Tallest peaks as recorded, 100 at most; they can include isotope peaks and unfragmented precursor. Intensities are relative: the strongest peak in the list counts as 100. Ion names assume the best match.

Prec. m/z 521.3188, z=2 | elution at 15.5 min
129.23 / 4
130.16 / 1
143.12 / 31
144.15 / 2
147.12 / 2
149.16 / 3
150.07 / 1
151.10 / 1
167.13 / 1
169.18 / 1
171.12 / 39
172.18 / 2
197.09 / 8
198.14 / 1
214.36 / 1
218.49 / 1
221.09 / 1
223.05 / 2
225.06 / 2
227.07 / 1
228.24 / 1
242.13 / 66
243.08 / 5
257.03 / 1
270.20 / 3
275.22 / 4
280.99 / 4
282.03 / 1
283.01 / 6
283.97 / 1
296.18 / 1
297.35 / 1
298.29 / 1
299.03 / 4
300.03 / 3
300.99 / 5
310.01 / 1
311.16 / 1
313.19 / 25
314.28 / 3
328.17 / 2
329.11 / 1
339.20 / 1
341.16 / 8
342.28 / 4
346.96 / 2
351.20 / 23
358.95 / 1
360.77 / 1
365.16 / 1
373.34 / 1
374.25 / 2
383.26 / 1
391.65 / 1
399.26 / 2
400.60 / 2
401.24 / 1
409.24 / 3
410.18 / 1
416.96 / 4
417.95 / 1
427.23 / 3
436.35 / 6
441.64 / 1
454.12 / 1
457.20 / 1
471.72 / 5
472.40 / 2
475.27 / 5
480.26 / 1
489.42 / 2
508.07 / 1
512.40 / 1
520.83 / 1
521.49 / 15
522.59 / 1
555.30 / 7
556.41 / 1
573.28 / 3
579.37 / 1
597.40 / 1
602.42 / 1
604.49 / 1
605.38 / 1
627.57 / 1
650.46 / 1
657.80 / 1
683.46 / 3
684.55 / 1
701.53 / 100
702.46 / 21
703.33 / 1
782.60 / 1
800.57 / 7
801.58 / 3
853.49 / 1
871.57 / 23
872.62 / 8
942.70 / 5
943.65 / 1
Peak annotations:
275.22 → y2
475.27 → y4
701.53 → y6
351.20 → y6²⁺
800.57 → y7
871.57 → y8
436.35 → y8²⁺
942.70 → y9
171.12 → b2
242.13 → b3
341.16 → b4
683.46 → y6-H2O
143.12 → a2
313.19 → a4
684.55 → y6-H2O M+1
702.46 → y6 M+1
801.58 → y7 M+1
872.62 → y8 M+1
943.65 → y9 M+1
Matches:
1. VAAVPETVKK (prob. 99%)
PTMs: none
Theoretical neutral mass: 1040.6230 Da
Explained intensity: 71%
Observed mass: 1040.623 Da

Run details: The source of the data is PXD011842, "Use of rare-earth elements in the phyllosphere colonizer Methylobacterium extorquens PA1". Material from Methylorubrum extorquens PA1 was analysed. Sample conditions: strain: PA1; material: bacterial cells; setting: in planta (Arabidopsis thaliana phyllosphere). Digestion of the proteins employed trypsin. Note that the data were acquired on Orbitrap Fusion with HCD fragmentation. Fragment m/z values are accurate only to about 0.5.